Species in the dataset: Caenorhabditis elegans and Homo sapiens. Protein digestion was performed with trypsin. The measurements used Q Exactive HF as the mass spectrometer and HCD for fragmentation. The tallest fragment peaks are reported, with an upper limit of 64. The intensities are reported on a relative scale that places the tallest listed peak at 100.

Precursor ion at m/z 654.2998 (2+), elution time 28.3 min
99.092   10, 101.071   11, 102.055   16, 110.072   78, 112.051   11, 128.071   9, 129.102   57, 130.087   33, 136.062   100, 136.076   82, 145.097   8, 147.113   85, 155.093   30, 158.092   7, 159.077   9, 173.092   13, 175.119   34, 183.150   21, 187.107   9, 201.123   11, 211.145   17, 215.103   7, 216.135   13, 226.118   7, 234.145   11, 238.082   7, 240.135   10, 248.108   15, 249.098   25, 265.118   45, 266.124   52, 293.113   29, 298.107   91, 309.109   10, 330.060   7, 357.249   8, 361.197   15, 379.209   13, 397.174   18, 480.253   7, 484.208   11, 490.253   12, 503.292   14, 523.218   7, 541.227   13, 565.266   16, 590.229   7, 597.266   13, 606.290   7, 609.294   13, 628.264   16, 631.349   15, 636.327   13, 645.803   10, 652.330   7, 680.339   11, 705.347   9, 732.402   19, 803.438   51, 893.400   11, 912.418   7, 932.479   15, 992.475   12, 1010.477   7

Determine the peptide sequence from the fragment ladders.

Precursor neutral mass is 1306.585 Da (m/z 654.2998, charge state 2+).

y-ion ladder, read starting at the C-terminus, from H2O plus a proton (19.018):
y1 147.113: +128.095 = K
y2 298.107: +150.994 = C(+47.98)
y3 397.174: +99.067 = V
y4 484.208: +87.034 = S
y5 541.227: +57.019 = G
y6 628.264: +87.037 = S
Gap between the last y ion and the whole peptide (MH+): 679.33 = residues left unassigned

b ladder, starting at 1.007 for a proton, read from the N-terminus:
b2 266.124: +265.117 = a gap (could be H + Q, in either order)
b3 379.209: +113.085 = L/I
b4 480.253: +101.044 = T
b5 609.294: +129.041 = E
b6 680.339: +71.045 = A
b? 1010.477: +330.138 = residues left unassigned
The whole peptide (MH+ - H2O) lies 279.10 above the last b ion, matching residues left unassigned

Combined: [265.117 Da]LTEASGSVC(+47.98)K. These steps give only the mass of each gap. I and L are not distinguished.

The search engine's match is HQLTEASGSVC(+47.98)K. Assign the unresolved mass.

HQ weighs 265.117, for the gap of 265.117.
Its calculated mass is 1306.582 Da, and the precursor gives 1306.585.

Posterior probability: 90%
Ion assignments: imm. Q at 101.071, imm. E at 102.055, imm. H at 110.072, y1-H2O at 129.102, y1-NH3 at 130.087, y1 at 147.113, b2-NH3 at 249.098, b2 at 266.124, y2 at 298.107, b3-H2O at 361.197, b3 at 379.209, y3 at 397.174, b4 at 480.253, y4 at 484.208, y5-H2O at 523.218, y5 at 541.227, b5 at 609.294, y6 at 628.264, b6 at 680.339, b9-H2O at 893.400, b10-H2O at 992.475, b10 at 1010.477